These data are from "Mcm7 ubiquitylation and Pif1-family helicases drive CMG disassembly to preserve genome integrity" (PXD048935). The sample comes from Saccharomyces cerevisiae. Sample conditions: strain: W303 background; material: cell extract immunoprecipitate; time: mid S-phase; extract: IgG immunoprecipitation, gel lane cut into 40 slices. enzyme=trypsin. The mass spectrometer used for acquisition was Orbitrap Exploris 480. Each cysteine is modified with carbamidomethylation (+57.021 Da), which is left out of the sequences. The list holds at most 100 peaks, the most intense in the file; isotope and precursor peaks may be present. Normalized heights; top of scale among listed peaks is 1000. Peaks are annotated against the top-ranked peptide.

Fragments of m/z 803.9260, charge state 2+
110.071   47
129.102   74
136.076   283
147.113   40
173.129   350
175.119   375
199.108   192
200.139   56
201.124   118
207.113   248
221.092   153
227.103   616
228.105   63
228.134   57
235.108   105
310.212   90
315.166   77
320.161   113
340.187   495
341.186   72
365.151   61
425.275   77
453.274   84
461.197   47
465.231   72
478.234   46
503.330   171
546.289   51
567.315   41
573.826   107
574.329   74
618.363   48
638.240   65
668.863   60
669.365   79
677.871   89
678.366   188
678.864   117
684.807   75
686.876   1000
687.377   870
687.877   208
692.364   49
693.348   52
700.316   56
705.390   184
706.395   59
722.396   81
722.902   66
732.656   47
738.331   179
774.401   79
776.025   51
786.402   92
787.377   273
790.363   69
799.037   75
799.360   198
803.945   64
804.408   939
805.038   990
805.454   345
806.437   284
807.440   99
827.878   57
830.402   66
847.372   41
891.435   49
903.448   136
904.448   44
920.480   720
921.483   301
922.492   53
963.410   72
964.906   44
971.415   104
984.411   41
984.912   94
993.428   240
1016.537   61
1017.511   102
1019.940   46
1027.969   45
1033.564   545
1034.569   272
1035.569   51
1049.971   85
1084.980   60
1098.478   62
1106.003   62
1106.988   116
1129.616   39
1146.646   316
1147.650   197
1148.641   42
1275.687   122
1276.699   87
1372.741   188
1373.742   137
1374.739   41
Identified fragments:
y1+ +R	175.119
y4+ +SLK	503.330
y5+ +D	618.363
y6+ +S	705.390
y7+ +T	806.437
y8+ +N	920.480
y9+ +L	1033.564
y10+ +L	1146.646
y10++	573.826
y11+ +E	1275.687
y12+ +P	1372.741
y12++	686.876
y13++ +A	722.396
b2+ +YA	235.108
b4+ +PE	461.197
y8-NH3+	903.448
y9-NH3+	1016.537
y10-NH3+	1129.616
y12-H2O++	677.871
y12-NH3++	678.366
b6-H2O+	669.365
a2+	207.113
SL-CO internal	173.129
PE-CO internal	199.108
LN-CO internal	200.139
SL internal	201.124
PE internal	227.103
LN internal	228.134
PEL internal	340.187
PELL internal	453.274
PELLN internal	567.315
immonium Y	136.076
PE internal 13C	228.105
y10++ 13C	574.329
y12-NH3++ 13C	678.864
y12++ 13C	687.377
y12++ 13C2	687.877
y6+ 13C	706.395
y13++ 13C	722.902
y7+ 13C	807.440
y8-NH3+ 13C	904.448
y8+ 13C	921.483
y8+ 13C2	922.492
y9+ 13C	1034.569
y9+ 13C2	1035.569
y10+ 13C	1147.650
y11+ 13C	1276.699
y12+ 13C	1373.742
y12+ 13C2	1374.739
Best match: YAPELLNTSDSLKR (confidence 99%)
Modifications: none; Molecular formula: C70H115N19O24; Error: +0.8 ppm; Share of listed intensity explained: 62%; Bonds covered: 11 of 13; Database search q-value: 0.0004; Protein match: DNA replication licensing factor MCM6 (MCM6, P53091); Position in protein: 192-205; Protein's organism: Saccharomyces cerevisiae; Neutral mass: 1605.837 Da; Order not shown by the fragments: S11-K13